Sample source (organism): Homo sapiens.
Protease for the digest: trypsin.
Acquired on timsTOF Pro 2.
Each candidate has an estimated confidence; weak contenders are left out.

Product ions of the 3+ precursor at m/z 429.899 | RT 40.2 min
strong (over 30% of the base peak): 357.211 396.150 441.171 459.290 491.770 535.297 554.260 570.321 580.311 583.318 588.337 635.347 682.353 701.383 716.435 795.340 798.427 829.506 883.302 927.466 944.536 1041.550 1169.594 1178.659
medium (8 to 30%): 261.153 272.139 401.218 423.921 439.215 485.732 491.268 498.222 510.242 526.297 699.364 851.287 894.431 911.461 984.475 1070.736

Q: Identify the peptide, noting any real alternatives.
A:
- QTNDLKEVVNK [firm]

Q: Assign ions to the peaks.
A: y2 261.153 | y4 459.290 | y5 588.337 | y6 716.435 | y7 829.506 | y8 944.536 | y10(2+) 580.311 | y5-18 570.321 | y9-17 1041.550 | b4-18 441.171 | b5-18 554.260 | b6-18 682.353 | b8-17 911.461 | internal-DLK 357.211

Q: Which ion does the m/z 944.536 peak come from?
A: The signal at m/z 944.536 is annotated y8: the last 8 residues (DLKEVVNK), charge 1+.

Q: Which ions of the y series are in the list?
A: y2, y4, y5, y6, y7, y8 and y10.

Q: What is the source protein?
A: Small ribosomal subunit protein eS1 (RPS3A, P61247), residues 177 to 187.